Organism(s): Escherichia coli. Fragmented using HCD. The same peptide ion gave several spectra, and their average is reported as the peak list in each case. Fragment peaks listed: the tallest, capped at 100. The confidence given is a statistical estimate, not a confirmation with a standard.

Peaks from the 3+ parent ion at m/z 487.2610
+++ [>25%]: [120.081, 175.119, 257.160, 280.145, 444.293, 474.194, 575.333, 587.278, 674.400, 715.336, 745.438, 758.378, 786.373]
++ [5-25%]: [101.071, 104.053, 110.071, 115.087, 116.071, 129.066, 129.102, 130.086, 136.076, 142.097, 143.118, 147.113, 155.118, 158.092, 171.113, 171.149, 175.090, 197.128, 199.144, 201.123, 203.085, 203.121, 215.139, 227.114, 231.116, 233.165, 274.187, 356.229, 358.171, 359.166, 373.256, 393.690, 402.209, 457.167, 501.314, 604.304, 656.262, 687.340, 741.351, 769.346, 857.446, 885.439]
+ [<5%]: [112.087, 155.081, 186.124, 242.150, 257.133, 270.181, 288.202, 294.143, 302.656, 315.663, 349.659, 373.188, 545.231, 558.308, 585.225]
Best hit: SRDDLQAVMAVVR 99%
Modified residues: none | Theoretical neutral mass: 1458.7613 Da | Matched intensity: 74% | Bond coverage: 10 of 12
Matched peaks:
m/z 101.071: immonium Q
m/z 104.053: immonium M
m/z 112.087: immonium R-NH3
m/z 143.118: int(AV-CO)
m/z 158.092: y(1)-NH3
m/z 171.113: int(AV)
m/z 171.149: int(VV-CO)
m/z 175.090: int(MA-CO)
m/z 175.119: y(1)
m/z 199.144: int(VV)
m/z 203.085: int(MA)
m/z 203.121: int(VM-CO)
m/z 227.114: b(2)-NH3
m/z 231.116: int(VM)
m/z 242.150: int(LQ)
m/z 257.160: y(2)-NH3
m/z 270.181: int(AVV)
m/z 274.187: y(2)
m/z 294.143: b(5) 2+
m/z 349.659: b(6)-NH3 2+
m/z 356.229: y(3)-NH3
m/z 358.171: b(6) 2+
m/z 359.166: b(3)
m/z 373.188: int(AVMA)
m/z 373.256: y(3)
m/z 393.690: b(7) 2+
m/z 444.293: y(4)
m/z 457.167: b(4)-NH3
m/z 474.194: b(4)
m/z 558.308: y(5)-NH3
m/z 575.333: y(5)
m/z 587.278: b(5)
m/z 674.400: y(6)
m/z 687.340: a(6)
m/z 715.336: b(6)
m/z 745.438: y(7)
m/z 758.378: a(7)
m/z 769.346: b(7)-NH3
m/z 786.373: b(7)
m/z 857.446: a(8)
m/z 885.439: b(8)